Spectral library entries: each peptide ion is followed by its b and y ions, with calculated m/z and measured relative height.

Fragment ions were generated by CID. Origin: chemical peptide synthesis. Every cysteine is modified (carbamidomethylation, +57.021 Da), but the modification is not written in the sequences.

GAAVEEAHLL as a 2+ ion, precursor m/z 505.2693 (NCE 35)
(200.103 18) = b3
(245.186 4) = y2
(299.171 23) = b4
(356.187 4) = y6^2+
(382.245 19) = y3
(383.180 6) = b8^2+
(405.721 8) = y7^2+
(428.214 15) = b5
(439.722 25) = b9^2+
(441.240 36) = y8^2+
(453.282 14) = y4
(476.759 2) = y9^2+
(557.257 9) = b6
(582.325 25) = y5
(628.294 10) = b7
(711.367 100) = y6
(765.353 10) = b8
(810.436 24) = y7
(878.437 13) = b9
(881.473 10) = y8

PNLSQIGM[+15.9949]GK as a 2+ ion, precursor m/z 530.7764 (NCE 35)
(204.134 5) = y2
(212.103 56) = b2
(325.187 36) = b3
(351.170 7) = y3
(408.191 59) = y4
(412.219 10) = b4
(482.250 3) = y9^2+
(521.275 66) = y5
(540.278 7) = b5
(649.334 23) = y6
(653.362 24) = b6
(710.383 2) = b7
(736.366 100) = y7
(849.450 75) = y8
(857.419 5) = b8
(914.440 2) = b9
(963.493 24) = y9

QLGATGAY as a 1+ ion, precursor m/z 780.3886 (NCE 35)
(242.150 3) = b2
(253.118 3) = y2
(299.171 3) = b3
(310.140 3) = y3
(370.208 14) = b4
(411.187 20) = y4
(471.256 25) = b5
(482.225 6) = y5
(528.278 13) = b6
(539.246 27) = y6
(599.315 100) = b7
(652.330 4) = y7

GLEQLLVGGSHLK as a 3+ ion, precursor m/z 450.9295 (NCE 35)
(171.113 9) = b2
(300.155 4) = b3
(349.203 4) = y7^2+
(462.287 2) = y9^2+
(526.317 10) = y10^2+
(541.309 2) = y5
(590.838 100) = y11^2+
(598.331 4) = y6
(654.382 2) = b6
(697.399 2) = y7

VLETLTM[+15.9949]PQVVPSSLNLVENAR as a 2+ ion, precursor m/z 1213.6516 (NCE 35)
(360.199 1) = y3
(489.242 5) = y4
(556.334 2) = b5
(588.310 3) = y5
(657.382 3) = b6
(701.394 2) = y6
(804.417 11) = b7
(811.947 2) = y15^2+
(815.437 6) = y7
(885.464 3) = y16^2+
(928.521 2) = y8
(935.988 3) = y17^2+
(992.530 2) = y18^2+
(1015.553 4) = y9
(1029.529 2) = b9
(1043.054 4) = y19^2+
(1102.585 2) = y10
(1107.575 3) = y20^2+
(1128.597 14) = b10
(1164.117 5) = y21^2+
(1199.638 100) = y11
(1227.665 7) = b11
(1298.706 34) = y12
(1397.775 5) = y13
(1525.833 1) = y14
(1611.866 2) = b15
(1622.886 63) = y15
(1769.921 5) = y16
(1838.993 1) = b17
(1870.969 4) = y17
(1938.062 2) = b18

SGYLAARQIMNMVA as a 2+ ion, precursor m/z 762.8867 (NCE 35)
(434.207 1) = y4
(546.287 1) = b10^2+
(565.247 2) = y5
(603.308 34) = b11^2+
(668.829 63) = b12^2+
(678.331 1) = y6
(718.363 100) = b13^2+
(847.442 1) = b8
(960.526 7) = b9
(1091.567 7) = b10
(1205.609 4) = b11
(1336.650 3) = b12

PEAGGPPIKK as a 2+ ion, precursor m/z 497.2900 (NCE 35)
(147.113 4) = y1
(227.103 39) = b2
(275.208 5) = y2
(298.140 13) = b3
(355.161 4) = b4
(384.242 13) = y8^2+
(388.292 1) = y3
(412.183 3) = b5
(448.764 12) = y9^2+
(485.345 10) = y4
(509.235 2) = b6
(582.397 14) = y5
(606.288 2) = b7
(639.419 11) = y6
(696.440 29) = y7
(719.372 20) = b8
(767.477 100) = y8
(847.467 25) = b9
(896.520 12) = y9

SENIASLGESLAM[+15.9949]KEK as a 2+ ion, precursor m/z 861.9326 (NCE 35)
(331.125 15) = b3
(404.250 6) = y3
(444.209 12) = b4
(515.246 12) = b5
(551.286 12) = y4
(602.278 6) = b6
(622.323 15) = y5
(640.332 15) = y12^2+
(696.874 33) = y13^2+
(715.362 9) = b7
(735.407 9) = y6
(753.895 39) = y14^2+
(772.384 6) = b8
(788.880 3) = b15^2+
(818.417 6) = y15^2+
(822.439 36) = y7
(901.426 6) = b9
(951.482 12) = y8
(988.458 3) = b10
(1008.503 100) = y9
(1121.587 30) = y10
(1172.579 6) = b12
(1208.619 58) = y11
(1279.656 48) = y12
(1392.740 3) = y13
(1576.752 6) = b15

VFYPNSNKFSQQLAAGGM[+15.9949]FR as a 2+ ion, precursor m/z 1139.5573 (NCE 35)
(583.266 7) = y5
(654.303 18) = y6
(725.340 18) = y7
(838.424 11) = y8
(934.957 100) = y17^2+
(950.473 4) = b8
(966.483 11) = y9
(1016.489 50) = y18^2+
(1090.023 7) = y19^2+
(1094.541 14) = y10
(1097.542 14) = b9
(1181.573 21) = y11
(1312.632 4) = b11
(1328.642 29) = y12
(1440.691 4) = b12
(1456.737 11) = y13
(1553.775 7) = b13
(1570.779 4) = y14
(1624.812 7) = b14
(1657.812 4) = y15
(1695.849 7) = b15
(1868.907 7) = y17

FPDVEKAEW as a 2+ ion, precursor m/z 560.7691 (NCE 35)
(205.097 8) = y1
(245.128 7) = b2
(360.155 7) = b3
(458.724 5) = b8^2+
(459.224 7) = b4
(487.235 100) = y8^2+
(533.272 6) = y4
(588.266 4) = b5
(662.314 16) = y5
(716.361 3) = b6
(761.383 10) = y6
(787.398 3) = b7
(876.410 32) = y7
(916.441 21) = b8
(973.463 7) = y8